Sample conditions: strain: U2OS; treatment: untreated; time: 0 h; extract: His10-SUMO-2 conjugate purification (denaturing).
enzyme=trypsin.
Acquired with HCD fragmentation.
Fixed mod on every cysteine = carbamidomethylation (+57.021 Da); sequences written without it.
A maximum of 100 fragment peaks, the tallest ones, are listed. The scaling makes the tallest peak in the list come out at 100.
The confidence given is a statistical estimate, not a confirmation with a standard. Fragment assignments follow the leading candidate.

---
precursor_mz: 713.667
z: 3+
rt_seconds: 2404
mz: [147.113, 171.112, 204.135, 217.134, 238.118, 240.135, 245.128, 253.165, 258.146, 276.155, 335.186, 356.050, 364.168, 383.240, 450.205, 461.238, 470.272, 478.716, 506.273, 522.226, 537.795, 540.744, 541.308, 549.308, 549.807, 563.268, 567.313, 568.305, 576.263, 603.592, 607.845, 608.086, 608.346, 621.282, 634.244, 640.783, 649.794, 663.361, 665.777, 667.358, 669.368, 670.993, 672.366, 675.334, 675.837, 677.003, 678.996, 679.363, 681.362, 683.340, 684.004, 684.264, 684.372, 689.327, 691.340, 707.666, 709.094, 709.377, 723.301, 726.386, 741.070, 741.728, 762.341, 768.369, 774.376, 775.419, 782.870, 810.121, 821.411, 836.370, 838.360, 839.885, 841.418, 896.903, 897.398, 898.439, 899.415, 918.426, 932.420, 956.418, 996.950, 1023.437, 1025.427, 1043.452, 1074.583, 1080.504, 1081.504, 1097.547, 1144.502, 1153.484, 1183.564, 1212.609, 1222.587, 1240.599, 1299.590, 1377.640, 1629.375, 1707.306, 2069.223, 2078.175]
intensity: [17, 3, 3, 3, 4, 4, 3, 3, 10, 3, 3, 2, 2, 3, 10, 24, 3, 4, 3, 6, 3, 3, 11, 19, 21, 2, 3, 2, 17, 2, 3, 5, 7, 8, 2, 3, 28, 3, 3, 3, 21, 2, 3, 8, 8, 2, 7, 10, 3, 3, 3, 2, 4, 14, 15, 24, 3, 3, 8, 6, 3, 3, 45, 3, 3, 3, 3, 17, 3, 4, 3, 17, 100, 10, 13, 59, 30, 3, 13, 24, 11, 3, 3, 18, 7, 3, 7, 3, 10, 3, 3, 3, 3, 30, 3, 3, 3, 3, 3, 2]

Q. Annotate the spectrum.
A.
* 147.11 = y1
* 276.16 = y2
* 461.24 = y5
* 576.26 = y6
* 762.34 = y7
* 899.42 = y8
* 450.21 = y8++
* 956.42 = y9
* 478.72 = y9++
* 1043.45 = y10
* 522.23 = y10++
* 1144.50 = y11
* 621.28 = y12++
* 649.79 = y13++
* 383.24 = b3
* 470.27 = b4
* 541.31 = b5
* 669.37 = b6
* 335.19 = b6++
* 726.39 = b7
* 841.42 = b8
* 898.44 = b9
* 1183.56 = b12
* 1240.60 = b13
* 1377.64 = b14
* 689.33 = b14++
* 839.89 = b16++
* 896.90 = b18++
* 932.42 = b19++
* 996.95 = b20++
* 258.15 = y2-H2O
* 1025.43 = y10-H2O
* 640.78 = y13-H2O++
* 1222.59 = b13-H2O
* 707.67 = precursor-H2O+++
* 897.40 = b18++ iso1

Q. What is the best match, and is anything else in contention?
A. (ac)-ALRSAQGDGPTSGHWDGGAEK, 99%

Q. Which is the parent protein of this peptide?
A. TBC1 domain family member 20 (TBC1D20, Q96BZ9), residues 2 to 22.

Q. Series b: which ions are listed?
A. b3, b4, b5, b6, b7, b8, b9, b12, b13, b14, b16, b18, b19 and b20.

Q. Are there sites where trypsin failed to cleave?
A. The peptide has 1, after R3.